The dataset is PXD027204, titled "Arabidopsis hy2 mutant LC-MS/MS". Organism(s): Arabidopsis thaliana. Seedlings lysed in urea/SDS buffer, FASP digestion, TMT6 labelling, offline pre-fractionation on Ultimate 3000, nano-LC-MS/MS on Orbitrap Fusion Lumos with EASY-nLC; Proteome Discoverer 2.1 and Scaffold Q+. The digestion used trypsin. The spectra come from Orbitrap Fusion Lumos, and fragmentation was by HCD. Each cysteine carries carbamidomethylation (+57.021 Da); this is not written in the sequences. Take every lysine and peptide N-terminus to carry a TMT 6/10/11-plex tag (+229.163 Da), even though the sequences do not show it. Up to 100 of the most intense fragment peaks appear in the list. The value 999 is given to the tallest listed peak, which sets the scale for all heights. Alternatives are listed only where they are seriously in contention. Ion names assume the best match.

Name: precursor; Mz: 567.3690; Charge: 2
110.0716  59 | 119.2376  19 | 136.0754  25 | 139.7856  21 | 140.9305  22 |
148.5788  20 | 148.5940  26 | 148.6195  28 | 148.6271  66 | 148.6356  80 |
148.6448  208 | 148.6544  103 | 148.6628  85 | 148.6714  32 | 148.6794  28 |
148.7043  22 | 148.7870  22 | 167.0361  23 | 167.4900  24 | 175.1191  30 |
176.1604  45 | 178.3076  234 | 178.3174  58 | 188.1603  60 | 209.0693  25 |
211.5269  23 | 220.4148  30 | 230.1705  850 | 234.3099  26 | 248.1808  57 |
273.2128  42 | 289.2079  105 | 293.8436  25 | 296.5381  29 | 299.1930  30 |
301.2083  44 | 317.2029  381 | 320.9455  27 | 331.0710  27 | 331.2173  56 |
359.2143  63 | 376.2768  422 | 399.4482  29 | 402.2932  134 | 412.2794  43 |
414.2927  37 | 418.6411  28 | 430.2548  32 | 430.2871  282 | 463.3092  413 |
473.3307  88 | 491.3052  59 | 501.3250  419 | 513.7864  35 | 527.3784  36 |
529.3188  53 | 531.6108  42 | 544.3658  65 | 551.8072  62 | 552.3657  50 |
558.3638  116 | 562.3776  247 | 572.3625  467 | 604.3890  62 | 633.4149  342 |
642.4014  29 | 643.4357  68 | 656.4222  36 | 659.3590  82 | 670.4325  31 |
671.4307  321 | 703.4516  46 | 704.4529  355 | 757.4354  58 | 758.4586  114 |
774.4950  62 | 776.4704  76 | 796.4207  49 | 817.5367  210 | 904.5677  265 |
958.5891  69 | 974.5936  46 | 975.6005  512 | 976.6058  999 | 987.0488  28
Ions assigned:
mz,ion
230.1705,whole tag
289.2079,a1
317.2029,b1
376.2768,y1
402.2932,a2
412.2794,b2-H2O
430.2871,b2
463.3092,y2
473.3307,a3
501.3250,b3
544.3658,y3-H2O
558.3638,p-H2O^2
562.3776,y3
572.3625,b4
633.4149,y4
643.4357,a5
671.4307,b5
704.4529,y5
758.4586,b6
817.5367,y6
First choice: SLAAVSK 99%
Modified residues: only the fixed ones | Chemical formula: C45[13C]8H94N10[15N]2O14 | Monoisotopic mass: 1132.7222 Da | Intensity explained: 53% | Measured neutral mass: 1132.723 Da